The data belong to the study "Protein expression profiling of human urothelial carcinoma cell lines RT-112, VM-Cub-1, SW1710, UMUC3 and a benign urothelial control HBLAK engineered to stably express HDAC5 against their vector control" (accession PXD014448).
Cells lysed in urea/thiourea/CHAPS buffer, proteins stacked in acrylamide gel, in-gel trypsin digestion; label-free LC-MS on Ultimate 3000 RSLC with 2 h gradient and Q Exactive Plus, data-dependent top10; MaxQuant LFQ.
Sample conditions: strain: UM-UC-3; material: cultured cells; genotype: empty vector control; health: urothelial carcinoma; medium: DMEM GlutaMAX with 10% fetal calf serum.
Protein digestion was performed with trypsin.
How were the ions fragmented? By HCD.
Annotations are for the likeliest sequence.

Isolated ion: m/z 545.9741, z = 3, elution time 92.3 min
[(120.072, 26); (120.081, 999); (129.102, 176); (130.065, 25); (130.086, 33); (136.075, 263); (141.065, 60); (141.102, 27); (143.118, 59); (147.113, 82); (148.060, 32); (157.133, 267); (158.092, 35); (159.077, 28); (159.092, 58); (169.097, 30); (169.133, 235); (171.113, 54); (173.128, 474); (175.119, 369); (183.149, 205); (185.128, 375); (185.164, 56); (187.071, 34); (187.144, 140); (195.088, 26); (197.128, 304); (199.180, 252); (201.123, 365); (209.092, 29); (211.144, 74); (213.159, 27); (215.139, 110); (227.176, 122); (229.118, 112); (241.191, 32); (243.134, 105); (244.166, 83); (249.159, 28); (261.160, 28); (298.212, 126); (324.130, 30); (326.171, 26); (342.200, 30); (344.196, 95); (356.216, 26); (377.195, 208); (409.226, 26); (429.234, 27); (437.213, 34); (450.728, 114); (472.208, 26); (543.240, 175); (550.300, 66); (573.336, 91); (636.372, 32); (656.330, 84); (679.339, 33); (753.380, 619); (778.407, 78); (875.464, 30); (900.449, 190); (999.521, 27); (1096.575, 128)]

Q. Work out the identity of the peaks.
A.
175.119,y(1)+
472.208,y(3)+
543.240,y(4)+
656.330,y(5)+
753.380,y(6)+
377.195,y(6)++
900.449,y(7)+
450.728,y(7)++
999.521,y(8)+
1096.575,y(9)+
185.128,b(2)+
298.212,b(3)+
158.092,y(1)-NH3+
157.133,a(2)+
169.133,PV-CO internal
183.149,PI-CO internal
197.128,PV internal
199.180,LL-CO internal
211.144,PI internal
215.139,LE-CO internal
227.176,LL internal
243.134,LE internal
326.171,EPV internal
344.196,PVF internal
356.216,LLE internal
120.081,immonium F

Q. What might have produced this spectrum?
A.
1. LALLEPVFPIAC[Carbamidomethyl]HR	firm, 99%

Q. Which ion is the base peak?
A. The signal at m/z 120.081 is annotated immonium F: the immonium ion of phenylalanine.

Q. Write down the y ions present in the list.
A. y1, y3, y4, y5, y6, y7, y8 and y9.

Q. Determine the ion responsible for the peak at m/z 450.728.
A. m/z: 450.728 | Ion: y(7)++ | Description: the last 7 residues (FPIACHR), charge 2+